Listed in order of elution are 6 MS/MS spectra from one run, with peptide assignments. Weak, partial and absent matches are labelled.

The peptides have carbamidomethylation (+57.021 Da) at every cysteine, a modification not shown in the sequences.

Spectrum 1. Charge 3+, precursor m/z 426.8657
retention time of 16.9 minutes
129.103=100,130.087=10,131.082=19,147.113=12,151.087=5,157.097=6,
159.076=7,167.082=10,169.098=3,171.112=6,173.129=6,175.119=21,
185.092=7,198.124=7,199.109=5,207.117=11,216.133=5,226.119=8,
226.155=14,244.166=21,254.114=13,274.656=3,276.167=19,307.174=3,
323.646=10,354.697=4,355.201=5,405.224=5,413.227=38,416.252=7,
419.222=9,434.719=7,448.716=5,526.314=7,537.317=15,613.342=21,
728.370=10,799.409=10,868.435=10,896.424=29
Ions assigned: y_3 at 413.227, y_5 at 613.342, y_1 at 175.119, y_2 at 276.167, y_3(2+) at 207.117, y_7 at 799.409, y_8-98 at 868.435, y_6 at 728.370, y_4 at 526.314, y_8-98(2+) at 434.719, b_2-18 at 198.124, b_3(2+) at 157.097, b_2-17 at 199.109, b_2 at 216.133, y_5(2+) at 307.174
Putative IDs:
  KSPS(+79.97)ADSIHTR 0.95
Modifications: phosphorylation on S4
Formula: C49H84N17O21P
Observed mass: 1277.575 Da

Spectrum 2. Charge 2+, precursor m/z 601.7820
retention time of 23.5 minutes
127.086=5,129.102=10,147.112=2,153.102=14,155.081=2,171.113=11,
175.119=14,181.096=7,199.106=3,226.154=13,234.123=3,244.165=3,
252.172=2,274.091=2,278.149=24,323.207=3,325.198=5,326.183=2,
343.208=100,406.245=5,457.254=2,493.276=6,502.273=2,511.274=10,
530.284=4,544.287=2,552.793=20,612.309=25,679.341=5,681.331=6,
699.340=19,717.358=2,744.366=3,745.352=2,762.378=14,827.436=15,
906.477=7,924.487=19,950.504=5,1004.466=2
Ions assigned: y_3 at 343.208, y_6 at 612.309, b_3-98 at 278.149, precursor-98(2+) at 552.793, y_7 at 699.340, y_9 at 924.487, y_8 at 827.436, b_8-98 at 762.378, y_1 at 175.119, internal PK at 226.154, y_10(2+) at 511.274, y_9-18 at 906.477, b_2-98 at 181.096, y_7-18 at 681.331, b_5-98 at 493.276, b_4-98 at 406.245, internal PG-28 at 127.086, y_3-18 at 325.198, internal PPK at 323.207, internal PG at 155.081, y_3-17 at 326.183, y_10-18(2+) at 502.273
Putative IDs:
  T(+79.97)PPKSPGDPAR 0.99
Modifications: phosphorylation on T1
Formula: C48H80N15O19P
Observed mass: 1201.549 Da

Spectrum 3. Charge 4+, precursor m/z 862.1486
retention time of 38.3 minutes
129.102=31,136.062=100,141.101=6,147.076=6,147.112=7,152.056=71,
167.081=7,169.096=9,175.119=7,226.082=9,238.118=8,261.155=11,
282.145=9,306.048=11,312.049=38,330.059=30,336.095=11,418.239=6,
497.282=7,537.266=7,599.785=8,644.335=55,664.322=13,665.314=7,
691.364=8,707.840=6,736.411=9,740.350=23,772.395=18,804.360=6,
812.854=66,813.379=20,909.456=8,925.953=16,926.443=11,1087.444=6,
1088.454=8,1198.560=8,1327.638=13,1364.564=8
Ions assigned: y_6 at 644.335, y_7 at 772.395, y_17(2+) at 925.953, y_12(2+) at 664.322, y_12 at 1327.638, b_3 at 336.095, b_2 at 169.096, y_8 at 909.456, b_3-98 at 238.118, b_6-98 at 537.266, y_1 at 175.119, y_13(2+) at 707.840, a_2 at 141.101, y_4 at 418.239
Putative IDs:
  APS(+79.97)PTTAAGEESCKKPEPLSPASYHQPEGVSR 0.85
Modifications: phosphorylation on S3
Formula: C143H226N41O54PS
Observed mass: 3444.565 Da

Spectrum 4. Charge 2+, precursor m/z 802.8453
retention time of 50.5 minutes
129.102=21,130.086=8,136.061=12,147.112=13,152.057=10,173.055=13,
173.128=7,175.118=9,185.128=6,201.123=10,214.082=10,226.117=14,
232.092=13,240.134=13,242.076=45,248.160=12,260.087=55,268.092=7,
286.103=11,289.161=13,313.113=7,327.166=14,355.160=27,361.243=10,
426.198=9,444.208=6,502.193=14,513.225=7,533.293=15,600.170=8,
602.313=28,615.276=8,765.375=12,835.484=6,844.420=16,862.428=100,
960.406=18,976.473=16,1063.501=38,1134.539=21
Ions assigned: y_8-98 at 862.428, b_3 at 260.087, b_3-18 at 242.076, y_10-98 at 1063.501, y_6-98 at 602.313, b_4-18 at 355.160, y_1-18 at 129.102, y_11-98 at 1134.539, y_8 at 960.406, y_9-98 at 976.473, y_5 at 533.293, b_2 at 173.055, a_3 at 232.092, y_1 at 147.112, y_7-98 at 765.375, y_2 at 248.160, y_3 at 361.243, internal SL at 201.123, b_5-18 at 426.198, y_1-17 at 130.086, internal PYS(+79.97)GD at 600.170, internal SL-28 at 173.128, b_6-18 at 513.225, b_5 at 444.208, internal LA at 185.128
Putative IDs:
  DGSLASNPYS(+79.97)GDLTK 0.99
Modifications: phosphorylation on S10
Formula: C64H102N17O29P
Observed mass: 1603.676 Da

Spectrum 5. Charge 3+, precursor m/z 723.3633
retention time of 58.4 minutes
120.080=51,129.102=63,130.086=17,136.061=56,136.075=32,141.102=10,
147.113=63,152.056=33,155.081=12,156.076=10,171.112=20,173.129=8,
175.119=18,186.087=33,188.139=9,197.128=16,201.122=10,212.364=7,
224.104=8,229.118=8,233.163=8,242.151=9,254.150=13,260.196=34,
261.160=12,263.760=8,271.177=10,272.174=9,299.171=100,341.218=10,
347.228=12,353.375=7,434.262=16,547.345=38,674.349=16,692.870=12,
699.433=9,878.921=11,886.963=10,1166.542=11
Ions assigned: b_3 at 299.171, y_1-18 at 129.102, y_1 at 147.113, imm(F) at 120.080, y_5 at 547.345, y_2 at 260.196, internal GQ at 186.087, b_2 at 171.112, y_1-17 at 130.086, y_4 at 434.262, internal GP at 155.081, y_3 at 347.228, internal LF at 261.160, y_16(2+) at 878.921, a_3 at 271.177, internal LS at 201.122, internal QL at 242.151, internal LS-28 at 173.129, internal DL at 229.118, internal LF-28 at 233.163
Putative IDs:
  LGQLFQGPGRDS(+79.97)AVDLSSLK 0.90
Modifications: phosphorylation on S12
Formula: C91H151N26O33P
Observed mass: 2167.068 Da

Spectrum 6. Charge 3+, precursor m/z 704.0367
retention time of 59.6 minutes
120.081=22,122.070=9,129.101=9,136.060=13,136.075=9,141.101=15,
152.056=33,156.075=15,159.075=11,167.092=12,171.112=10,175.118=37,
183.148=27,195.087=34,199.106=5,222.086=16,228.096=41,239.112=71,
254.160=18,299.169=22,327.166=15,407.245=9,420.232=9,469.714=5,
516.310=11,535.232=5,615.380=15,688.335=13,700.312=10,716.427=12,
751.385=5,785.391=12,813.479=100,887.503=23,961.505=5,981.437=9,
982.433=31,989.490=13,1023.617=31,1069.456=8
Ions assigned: y_7 at 813.479, b_2 at 239.112, y_1 at 175.118, y_9 at 1023.617, y_16-98(2+) at 887.503, internal PR at 254.160, y_5 at 615.380, b_9-98 at 989.490, y_6 at 716.427, y_4 at 516.310, internal PT-28 at 171.112, y_7(2+) at 407.245, b_9-18 at 1069.456, b_9-18(2+) at 535.232, b_8-18(2+) at 469.714, internal PT at 199.106
Putative IDs:
  THPRPS(+79.97)ISMPLPTVLLDR 0.60
  THPRPSIS(+79.97)MPLPTVLLDR 0.30
These differ only in where the modification sits.
Observed mass: 2109.088 Da

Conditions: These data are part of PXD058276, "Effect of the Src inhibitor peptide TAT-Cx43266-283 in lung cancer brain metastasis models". Taxonomy: Mus musculus. The study tests whether the Src inhibitor peptide TAT-Cx43266-283 acts against lung cancer brain metastasis, using cancer stem cells from the murine LLC lung cancer line in vitro and as intracranial implants in immunocompetent mice. Phosphoproteomics of cells or brain tumour tissue was used to find signalling pathways changed by the peptide. Digest: trypsin. The instrument used was Q Exactive.